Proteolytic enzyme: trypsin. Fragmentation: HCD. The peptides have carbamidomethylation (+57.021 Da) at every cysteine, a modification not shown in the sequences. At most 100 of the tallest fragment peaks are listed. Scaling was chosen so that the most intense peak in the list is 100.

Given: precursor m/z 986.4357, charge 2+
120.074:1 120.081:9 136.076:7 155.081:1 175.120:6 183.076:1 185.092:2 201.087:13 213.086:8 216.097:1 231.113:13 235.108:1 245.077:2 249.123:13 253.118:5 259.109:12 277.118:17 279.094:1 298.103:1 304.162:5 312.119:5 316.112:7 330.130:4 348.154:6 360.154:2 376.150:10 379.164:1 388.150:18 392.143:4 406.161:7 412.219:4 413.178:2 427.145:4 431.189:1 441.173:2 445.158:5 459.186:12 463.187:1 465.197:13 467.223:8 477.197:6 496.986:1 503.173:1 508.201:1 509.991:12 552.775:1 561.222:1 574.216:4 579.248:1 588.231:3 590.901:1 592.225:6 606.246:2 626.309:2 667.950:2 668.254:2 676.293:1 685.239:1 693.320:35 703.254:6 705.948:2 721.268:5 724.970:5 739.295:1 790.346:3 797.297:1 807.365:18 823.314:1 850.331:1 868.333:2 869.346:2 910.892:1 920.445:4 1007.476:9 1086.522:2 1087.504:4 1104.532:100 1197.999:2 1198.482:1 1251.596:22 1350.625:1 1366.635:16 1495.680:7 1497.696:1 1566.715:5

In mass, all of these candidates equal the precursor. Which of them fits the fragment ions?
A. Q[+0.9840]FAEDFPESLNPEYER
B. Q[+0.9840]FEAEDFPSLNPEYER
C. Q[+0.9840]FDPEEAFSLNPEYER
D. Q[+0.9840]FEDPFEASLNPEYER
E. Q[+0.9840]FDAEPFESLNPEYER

Which one? B, Q[+0.9840]FEAEDFPSLNPEYER.

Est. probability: 99%
Ion assignments: immonium F = 120.081 | immonium Y = 136.076 | y1 = 175.120 | int EA-H2O = 183.076 | int PS = 185.092 | int EA = 201.087 | int ED = 245.077 | a2 = 249.123 | b2-H2O = 259.109 | b2 = 277.118 | int AED-H2O = 298.103 | y2 = 304.162 | int EAE-H2O = 312.119 | int AED = 316.112 | int EAE = 330.130 | int FEA = 348.154 | int DFP = 360.154 | b3-H2O = 388.150 | int EDF = 392.143 | b3 = 406.161 | int PSLN = 412.219 | int EAED = 445.158 | b4-H2O = 459.186 | y3 = 467.223 | b4 = 477.197 | y9 2+ = 552.775 | y4-NH3 = 579.248 | b5-H2O = 588.231 | b5 = 606.246 | y10 2+ = 626.309 | y5-NH3 = 676.293 | y5 = 693.320 | b6-H2O = 703.254 | b6 = 721.268 | y6-NH3 = 790.346 | y6 = 807.365 | b7-H2O = 850.331 | b7 = 868.333 | y7 = 920.445 | y8 = 1007.476 | y9-H2O = 1086.522 | y9-NH3 = 1087.504 | y9 = 1104.532 | y10 = 1251.596 | y11 = 1366.635 | y12 = 1495.680 | y13 = 1566.715